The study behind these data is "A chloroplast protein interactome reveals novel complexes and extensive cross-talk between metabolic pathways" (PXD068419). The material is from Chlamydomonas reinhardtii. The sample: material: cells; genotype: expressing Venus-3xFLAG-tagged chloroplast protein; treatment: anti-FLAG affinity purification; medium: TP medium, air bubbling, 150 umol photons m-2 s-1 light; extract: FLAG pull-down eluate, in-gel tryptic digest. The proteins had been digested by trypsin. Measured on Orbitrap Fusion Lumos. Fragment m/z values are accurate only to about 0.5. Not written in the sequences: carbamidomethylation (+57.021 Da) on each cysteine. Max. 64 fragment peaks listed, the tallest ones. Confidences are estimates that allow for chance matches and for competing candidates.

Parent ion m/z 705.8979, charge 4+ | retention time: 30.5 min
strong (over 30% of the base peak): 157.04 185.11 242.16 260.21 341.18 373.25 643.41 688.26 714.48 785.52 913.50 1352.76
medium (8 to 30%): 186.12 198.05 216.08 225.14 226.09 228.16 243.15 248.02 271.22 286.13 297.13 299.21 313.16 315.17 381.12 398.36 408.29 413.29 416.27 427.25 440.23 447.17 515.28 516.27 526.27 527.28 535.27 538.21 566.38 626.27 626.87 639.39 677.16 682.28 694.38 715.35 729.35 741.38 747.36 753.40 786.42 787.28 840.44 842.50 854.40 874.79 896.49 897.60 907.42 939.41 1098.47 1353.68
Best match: ALQNTVLKTWQGKPENVQAAQAALLK, 0.99
Elemental formula: C126H210N36O37
Calculated monoisotopic mass: 2819.5658 Da
Mass error: -1.2 ppm
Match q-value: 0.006
Source protein: Fructose-bisphosphate aldolase 1, chloroplastic (ALDCHL, Q42690)
Protein positions: 319-344
Neutral mass: 2819.562 Da
Order taken from the database: A1-L2, T5-G12, P14-V17, L25-K26
Annotation: y2+ at 260.21, y3+ at 373.25, y5+ at 515.28, y6+ at 643.41, y7+ at 714.48, y8+ at 785.52, y9+ at 913.50, y13+ at 1352.76, y13++ at 677.16, y14++ at 741.38, b2+ at 185.11, b3+ at 313.16, b4+ at 427.25, y2-H2O+ at 242.16, a2+ at 157.04, y8+ iso1 at 786.42, y13+ iso1 at 1353.68